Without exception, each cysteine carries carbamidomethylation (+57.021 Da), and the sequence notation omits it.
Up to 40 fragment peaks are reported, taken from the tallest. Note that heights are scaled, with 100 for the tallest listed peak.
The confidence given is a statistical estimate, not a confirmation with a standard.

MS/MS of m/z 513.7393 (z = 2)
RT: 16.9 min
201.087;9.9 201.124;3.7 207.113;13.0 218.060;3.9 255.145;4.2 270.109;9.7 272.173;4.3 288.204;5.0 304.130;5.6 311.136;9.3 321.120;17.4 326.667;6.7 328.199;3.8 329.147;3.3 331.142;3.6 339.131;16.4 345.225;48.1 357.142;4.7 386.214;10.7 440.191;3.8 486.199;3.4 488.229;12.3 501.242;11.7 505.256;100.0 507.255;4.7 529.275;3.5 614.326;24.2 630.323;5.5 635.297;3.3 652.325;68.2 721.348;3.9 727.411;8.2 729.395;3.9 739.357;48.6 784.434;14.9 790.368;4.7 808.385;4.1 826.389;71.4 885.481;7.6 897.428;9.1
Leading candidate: EASSFCGLR (confidence 99%)
Modifications: only the fixed ones
Chemical formula: C42H67N13O15S
Calculated mass: 1025.4600 Da
Mass error: +3.9 ppm
Share of listed intensity explained: 69%
Bonds covered: 7 of 8
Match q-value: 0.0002
Measured neutral mass: 1025.464 Da
Residues the ladder does not order: L8-R9
Assigned peaks: 201.09 b2, 218.06 CG internal, 270.11 b3-18, 288.20 y2, 326.67 y5(2+), 328.20 y3-17, 331.14 CGL internal, 345.23 y3, 357.14 b4-18, 488.23 y4-17, 505.26 y4, 635.30 y5-17, 652.33 y5, 721.35 y6-18, 739.36 y6, 808.39 y7-18, 826.39 y7, 897.43 y8
Further peaks fit a co-eluting peptide: AATGLLDNPR, charge 2, m/z 514.28; its peaks: 272.17 y2, 386.21 y3, 501.24 y4, 614.33 y5, 727.41 y6, 784.43 y7, 885.48 y8

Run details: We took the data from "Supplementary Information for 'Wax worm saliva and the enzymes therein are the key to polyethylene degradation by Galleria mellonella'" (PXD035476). Source organism: Galleria mellonella. Sample conditions: material: saliva; time: larva; medium: beeswax. Enzymatic digestion was performed using trypsin. Data were collected on Q Exactive HF.